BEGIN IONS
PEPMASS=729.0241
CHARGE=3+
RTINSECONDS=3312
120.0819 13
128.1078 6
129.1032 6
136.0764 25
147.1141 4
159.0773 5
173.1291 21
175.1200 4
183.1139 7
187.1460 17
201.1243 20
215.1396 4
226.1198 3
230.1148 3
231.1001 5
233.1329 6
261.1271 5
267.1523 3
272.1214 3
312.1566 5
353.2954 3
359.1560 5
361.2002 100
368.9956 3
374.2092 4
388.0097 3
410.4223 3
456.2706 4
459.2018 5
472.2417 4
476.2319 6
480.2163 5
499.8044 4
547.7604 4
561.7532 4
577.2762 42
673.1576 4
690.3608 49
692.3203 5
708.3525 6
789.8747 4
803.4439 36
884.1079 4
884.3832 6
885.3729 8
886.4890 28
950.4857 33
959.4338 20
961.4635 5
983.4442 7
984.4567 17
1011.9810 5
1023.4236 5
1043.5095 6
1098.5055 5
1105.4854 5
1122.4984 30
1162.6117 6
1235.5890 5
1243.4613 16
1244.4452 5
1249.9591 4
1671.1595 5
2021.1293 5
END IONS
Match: VTEENKEEYIM(ox)LLTDWR (confidence 99%)
Elemental formula: C96H149N23O33S | Bond coverage: 11 of 16 | Source protein: NEDD4-like E3 ubiquitin-protein ligase WWP2 (WWP2, O00308) | Residues: 696-712 | Protein's organism: Homo sapiens | Precursor neutral mass: 2184.050 Da | Stretches of unproven order: E3-E8
Ion assignments: 361.2002 [y2], 690.3608 [y5], 577.2762 [y4], 803.4439 [y6], 950.4857 [y7], 1122.4984 [b9], 886.4890 [y7-CH4SO], 136.0764 [imm. Y], 173.1291 [a2], 959.4338 [b8], 201.1243 [b2], 187.1460 [int(LT-CO)], 984.4567 [y15-NH3^2+], 183.1139 [b2-H2O], 1043.5095 [y16^2+], 233.1329 [int(IM(ox)-CO)], 476.2319 [y3], 312.1566 [b3-H2O], 459.2018 [y3-NH3], 1235.5890 [b10], 1105.4854 [b9-NH3], 480.2163 [b8^2+], 231.1001 [int(TE)], 261.1271 [int(IM(ox))], 215.1396 [int(LT)], 175.1200 [y1], 561.7532 [b9^2+]

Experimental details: Sample source (organism): Homo sapiens. The digesting enzyme was trypsin. These are HCD spectra.